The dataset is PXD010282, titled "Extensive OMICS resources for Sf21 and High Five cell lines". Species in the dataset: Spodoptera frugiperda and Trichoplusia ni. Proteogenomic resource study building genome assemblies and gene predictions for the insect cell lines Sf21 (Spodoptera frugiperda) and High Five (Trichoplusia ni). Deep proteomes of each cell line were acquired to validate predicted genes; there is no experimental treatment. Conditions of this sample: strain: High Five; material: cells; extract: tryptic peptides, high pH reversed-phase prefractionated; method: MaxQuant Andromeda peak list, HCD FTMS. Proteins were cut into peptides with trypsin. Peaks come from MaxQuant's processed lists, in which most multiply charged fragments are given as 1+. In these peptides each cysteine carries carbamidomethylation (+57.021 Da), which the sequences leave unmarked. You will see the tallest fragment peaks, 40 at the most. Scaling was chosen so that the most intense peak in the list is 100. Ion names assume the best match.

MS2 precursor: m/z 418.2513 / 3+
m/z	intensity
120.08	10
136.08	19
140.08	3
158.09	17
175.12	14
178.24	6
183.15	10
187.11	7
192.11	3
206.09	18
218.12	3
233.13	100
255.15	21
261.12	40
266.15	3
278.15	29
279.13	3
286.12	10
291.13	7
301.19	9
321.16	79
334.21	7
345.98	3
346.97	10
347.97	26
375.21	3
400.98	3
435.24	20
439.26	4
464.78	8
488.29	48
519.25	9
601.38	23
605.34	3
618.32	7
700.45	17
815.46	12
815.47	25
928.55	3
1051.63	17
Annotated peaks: 175.12 (y1); 488.29 (y4); 601.38 (y5); 301.19 (y5++); 700.45 (y6); 815.47 (y7); 928.55 (y8); 464.78 (y8++); 158.09 (y1-NH3); 439.26 (int(PILD))
Peptide: NPILDVLANKR [0.99]
Formula: C55H97N17O16; Monoisotopic mass: 1251.7299 Da; Matched intensity: 25%; Bond coverage: 6 of 10; Precursor neutral mass: 1251.732 Da; Order taken from the database: N1-I3, A8-K10